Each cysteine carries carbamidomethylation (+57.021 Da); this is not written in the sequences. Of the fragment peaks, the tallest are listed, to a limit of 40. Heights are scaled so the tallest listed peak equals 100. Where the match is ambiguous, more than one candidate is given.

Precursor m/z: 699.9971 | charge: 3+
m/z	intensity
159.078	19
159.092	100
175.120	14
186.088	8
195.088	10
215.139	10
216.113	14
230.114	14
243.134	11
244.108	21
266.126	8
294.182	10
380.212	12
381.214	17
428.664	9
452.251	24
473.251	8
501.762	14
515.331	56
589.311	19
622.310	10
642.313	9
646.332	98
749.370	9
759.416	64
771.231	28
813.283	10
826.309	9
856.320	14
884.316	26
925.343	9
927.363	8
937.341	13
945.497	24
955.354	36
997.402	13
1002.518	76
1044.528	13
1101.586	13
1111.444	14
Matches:
  TGAMNSGDGIAVGWLGHASFK with a sodium ion in place of a proton (+21.982 Da) (unlocalised)	90%
Source protein: Photosystem II CP47 reaction center protein (psbB, P37255) | Species: Chlamydomonas reinhardtii
Interpreted peaks:
mz,ion
294.182,y2 +FK
381.214,y3 +S
452.251,y4 +A
589.311,y5 +H
646.332,y6 +G
759.416,y7 +L
380.212,y7^2+
945.497,y8 +W
473.251,y8^2+
1002.518,y9 +G
501.762,y9^2+
1101.586,y10 +V
159.078,b2 +TG
230.114,b3 +A
813.283,b9
997.402,b11 +IA
195.088,int. GH
216.113,int. GW-CO
244.108,int. GW
266.126,int. GHA
159.092,imm. W

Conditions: The sample derives from Chlamydomonas reinhardtii. The digesting enzyme was trypsin. Instrument for these spectra: Orbitrap Exploris 480.